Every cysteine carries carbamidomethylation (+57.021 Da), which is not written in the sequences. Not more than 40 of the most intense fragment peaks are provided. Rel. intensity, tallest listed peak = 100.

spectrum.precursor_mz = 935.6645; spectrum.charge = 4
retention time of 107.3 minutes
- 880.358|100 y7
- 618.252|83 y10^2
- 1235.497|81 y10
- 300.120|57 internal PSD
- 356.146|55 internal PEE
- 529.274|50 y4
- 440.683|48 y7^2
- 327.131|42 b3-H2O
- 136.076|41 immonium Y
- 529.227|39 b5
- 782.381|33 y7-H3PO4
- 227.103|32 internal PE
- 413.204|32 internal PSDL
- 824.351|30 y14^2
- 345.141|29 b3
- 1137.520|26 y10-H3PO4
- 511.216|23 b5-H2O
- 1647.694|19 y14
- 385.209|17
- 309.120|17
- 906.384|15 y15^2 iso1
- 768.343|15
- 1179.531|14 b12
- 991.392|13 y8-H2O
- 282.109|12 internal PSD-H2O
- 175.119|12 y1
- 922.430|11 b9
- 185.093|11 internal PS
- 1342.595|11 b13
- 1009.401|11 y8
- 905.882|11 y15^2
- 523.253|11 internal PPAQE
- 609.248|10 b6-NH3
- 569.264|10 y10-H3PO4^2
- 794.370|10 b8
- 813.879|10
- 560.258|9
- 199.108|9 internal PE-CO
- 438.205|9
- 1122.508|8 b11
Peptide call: ESQPSPPAQEAGYSTLAQSYPSDLPEEPSS(ph)PQER
Reliability: fair, 75%
Competing matches: ESQPSPPAQEAGYSTLAQSYPSDLPEEPS(ph)SPQER, speculative, 15%
The site of the modification is ambiguous.
From protein: Microtubule-associated protein 2 (MAP2, P11137) | Residues: 625-658 | Organism: Homo sapiens

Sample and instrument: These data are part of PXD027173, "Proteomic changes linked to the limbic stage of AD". The material is from Homo sapiens. Experimental condition: material: brain tissue, perirhinal cortex; clinical group: Alzheimer's disease (Braak stage III-IV); extract: Fe(III)-IMAC phosphopeptide enrichment. Proteolytic enzyme: trypsin. The measurements used Q Exactive HF as the mass spectrometer and HCD for fragmentation.